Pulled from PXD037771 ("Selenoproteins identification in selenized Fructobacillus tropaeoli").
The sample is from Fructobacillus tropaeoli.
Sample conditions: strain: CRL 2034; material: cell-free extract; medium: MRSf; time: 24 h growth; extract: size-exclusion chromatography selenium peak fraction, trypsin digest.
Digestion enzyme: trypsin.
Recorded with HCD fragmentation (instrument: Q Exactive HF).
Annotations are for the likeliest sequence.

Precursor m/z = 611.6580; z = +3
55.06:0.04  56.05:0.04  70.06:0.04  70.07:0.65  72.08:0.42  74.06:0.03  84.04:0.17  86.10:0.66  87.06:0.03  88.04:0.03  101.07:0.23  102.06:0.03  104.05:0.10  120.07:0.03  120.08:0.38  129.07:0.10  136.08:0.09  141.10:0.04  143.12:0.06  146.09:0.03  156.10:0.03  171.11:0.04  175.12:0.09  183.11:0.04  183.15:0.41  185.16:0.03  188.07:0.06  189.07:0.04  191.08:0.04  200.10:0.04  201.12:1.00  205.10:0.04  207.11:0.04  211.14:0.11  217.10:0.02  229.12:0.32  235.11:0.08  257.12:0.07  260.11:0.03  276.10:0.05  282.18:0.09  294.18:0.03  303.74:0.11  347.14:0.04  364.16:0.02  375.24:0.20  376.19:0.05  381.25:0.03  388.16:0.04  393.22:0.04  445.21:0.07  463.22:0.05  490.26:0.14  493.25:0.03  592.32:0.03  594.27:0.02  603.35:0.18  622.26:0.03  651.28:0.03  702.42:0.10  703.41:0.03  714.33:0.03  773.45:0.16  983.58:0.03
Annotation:
y1 +R	175.12
y3 +SL	375.24
y4 +D	490.26
y5 +L	603.35
y6 +V	702.42
y7 +A	773.45
y9 +PI	983.58
b2 +DI	229.12
b3 +F	376.19
b4 +S	463.22
b6 +MG	651.28
b4-18	445.21
a1	88.04
a2	201.12
int. GA	129.07
int. AV-28	143.12
int. AV	171.11
int. PI-28	183.15
int. MG	189.07
int. AQ	200.10
int. FS-28	207.11
int. PI	211.14
int. FS-18	217.10
int. FS	235.11
int. GAQ	257.12
int. MGA	260.11
int. SMG	276.10
int. PIA	282.18
int. SMGA	347.14
int. PIAV	381.25
int. MGAQ	388.16
P immonium	70.07
V immonium	72.08
Q-17 immonium	84.04
L/I immonium	86.10
Q immonium	101.07
M immonium	104.05
F immonium	120.08
Shortlist:
* DIFSMGAQPIAVLDSLR: 0.99
Calculated monoisotopic mass: 1831.9502 Da | Precursor error: +1.1 ppm | Intensity explained: 87% | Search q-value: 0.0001 | Protein match: Phosphoribosylformylglycinamidine synthase subunit PurL (purL, A0A3F3HD20) | Organism: Fructobacillus tropaeoli | Measured neutral mass: 1831.952 Da | Order taken from the database: D1-I2, M5-G6, A7-Q8, P9-I10, S15-L16